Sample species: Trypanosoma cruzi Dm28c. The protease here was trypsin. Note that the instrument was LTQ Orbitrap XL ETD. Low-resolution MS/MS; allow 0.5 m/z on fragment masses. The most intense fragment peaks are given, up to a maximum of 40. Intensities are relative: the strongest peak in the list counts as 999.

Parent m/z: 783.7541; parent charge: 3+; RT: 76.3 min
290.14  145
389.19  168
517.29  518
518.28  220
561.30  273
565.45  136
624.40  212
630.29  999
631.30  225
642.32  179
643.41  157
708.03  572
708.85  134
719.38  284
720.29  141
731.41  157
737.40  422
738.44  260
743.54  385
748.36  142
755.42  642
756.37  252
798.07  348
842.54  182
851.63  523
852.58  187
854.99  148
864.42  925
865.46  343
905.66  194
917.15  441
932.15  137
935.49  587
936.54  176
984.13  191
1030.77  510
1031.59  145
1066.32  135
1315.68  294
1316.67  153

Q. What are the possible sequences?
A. IVGLSATLPNYADVASFLQVDR
Certainty: 99%

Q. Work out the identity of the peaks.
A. y2 at 290.14, y3 at 389.19, y4 at 517.29, y5 at 630.29, y7 at 864.42, y8 at 935.49, y14^2+ at 798.07, y18^2+ at 984.13, b7 at 642.32, b8 at 755.42, b11^2+ at 565.45, b13 at 1315.68, b14^2+ at 708.03, b15^2+ at 743.54, b18^2+ at 917.15, b20^2+ at 1030.77, b7-18 at 624.40, b8-18 at 737.40, b17-18^2+ at 851.63, y4 13C at 518.28, y5 13C at 631.30, b8-18 13C at 738.44, b8 13C at 756.37, y7 13C at 865.46, y8 13C at 936.54, b13 13C at 1316.67